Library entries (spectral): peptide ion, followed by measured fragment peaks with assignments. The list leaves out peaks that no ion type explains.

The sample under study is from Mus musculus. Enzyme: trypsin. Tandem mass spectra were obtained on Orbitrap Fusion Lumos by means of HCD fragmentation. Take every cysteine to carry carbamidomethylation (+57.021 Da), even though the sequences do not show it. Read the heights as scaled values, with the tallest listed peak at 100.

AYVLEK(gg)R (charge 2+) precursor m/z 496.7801
136.075:34 immonium Y;
175.118:7 y1;
185.164:10 VL-CO internal;
207.113:84 a2;
213.159:5 VL internal;
235.107:76 b2;
235.142:17 YV-CO internal;
263.140:5 YV internal;
330.195:3 y4++;
334.176:20 b3;
379.731:8 y5++;
400.230:2 y2-NH3;
417.257:25 y2;
447.260:2 b4;
461.262:2 y6++;
528.289:2 y3-H2O;
529.277:2 y3-NH3;
546.301:48 y3;
642.361:3 y4-NH3;
659.384:100 y4;
758.448:86 y5;
921.511:3 y6
Confidence: 99%

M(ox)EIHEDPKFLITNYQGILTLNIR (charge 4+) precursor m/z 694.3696
175.118:6 y1;
187.144:4 IT-CO internal;
215.138:4 IT internal;
288.202:6 y2;
292.129:5 YQ internal;
382.136:4 HED internal;
390.168:4 b3;
402.246:12 y3;
515.331:26 y4;
616.377:65 y5;
628.802:4 b10++;
629.305:5 b10++ M+1;
656.275:4 b5;
685.342:7 b11++;
707.303:5 b6-CH4SO;
711.452:5 y6-H2O;
726.858:4 b12-H2O++;
727.357:5 b12-NH3++;
729.462:100 y6;
735.865:4 b12++;
736.367:5 b12++ M+1;
771.295:53 b6;
784.378:15 b13-NH3++;
792.889:19 b13++;
842.549:10 y7;
865.919:4 b14-NH3++;
866.418:6 b14-NH3++ M+1;
874.429:5 b14++;
881.555:4 y8-H2O;
899.563:69 y8;
938.456:5 b15++;
958.455:8 b16-NH3++;
966.964:12 b16++;
967.464:21 b16++ M+1;
1027.628:9 y9
Confidence: 99%

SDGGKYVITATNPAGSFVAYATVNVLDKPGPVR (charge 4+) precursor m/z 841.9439
203.066:6 b2;
216.099:6 TN internal;
226.118:7 PAG internal;
295.141:5 TNP-H2O internal;
313.150:6 TNP internal;
452.234:6 b9-H2O++;
460.220:6 PAGSF internal;
461.234:7 b9++;
487.753:6 b10-H2O++;
488.250:7 b10-NH3++;
525.315:31 y5;
538.275:7 b11-H2O++;
559.286:9 PAGSFV internal;
595.295:5 b12-H2O++;
608.267:10 b6;
647.878:6 y12++;
653.408:50 y6;
683.396:6 y13++;
707.338:30 b7;
720.065:18 y21+++;
720.396:29 y21+++ M+1;
764.927:15 y14++;
768.434:13 y7;
800.447:23 y15++;
800.948:28 y15++ M+1;
820.421:37 b8;
849.977:18 y16++;
881.517:19 y8;
903.453:11 b9-H2O;
921.470:17 b9;
923.515:15 y17++;
967.033:7 y18++;
967.530:14 y18++ M+1;
974.491:5 b10-H2O;
980.583:8 y9;
992.502:15 b10;
995.537:35 y19++;
996.044:51 y19++ M+1;
1031.050:16 y20++;
1031.555:26 y20++ M+1;
1070.560:6 y21-H2O++;
1075.532:11 b11-H2O;
1079.571:60 y21++;
1080.081:100 y21++ M+1;
1093.544:10 b11;
1094.618:31 y10;
1136.592:6 y22++;
1190.570:7 b12-NH3;
1193.693:12 y11;
1207.588:14 b12;
1294.740:21 y12;
1365.780:21 y13;
1528.841:18 y14;
1599.872:18 y15;
1600.875:20 y15 M+1
Confidence: 99%

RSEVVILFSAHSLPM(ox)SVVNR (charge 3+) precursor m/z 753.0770
175.118:13 y1;
225.097:9 HS internal;
399.247:10 b7++;
409.711:9 y7++;
507.291:8 b9-H2O++;
516.302:9 b9++;
546.296:7 y10-CH4SO++;
571.317:18 b5;
574.329:7 y5;
578.299:15 y10++;
620.347:37 b11++;
654.853:64 b12-H2O++;
663.860:65 b12++;
684.404:41 b6;
711.398:39 b13-H2O++;
720.402:16 b13++;
731.746:73 precursor-CH4SO+++;
747.072:24 precursor-H2O+++;
747.401:40 precursor-NH3+++;
797.488:39 b7;
818.417:100 y7;
867.507:28 y8-CH4SO;
931.496:25 y8;
944.554:19 b8;
954.538:63 y9-CH4SO;
1013.574:12 b9-H2O;
1018.529:47 y9;
1031.584:19 b9;
1074.622:36 a10;
1091.593:19 y10-CH4SO;
1102.619:96 b10;
1155.596:14 y10;
1249.658:7 y12-CH4SO;
1313.658:6 y12
Confidence: 99%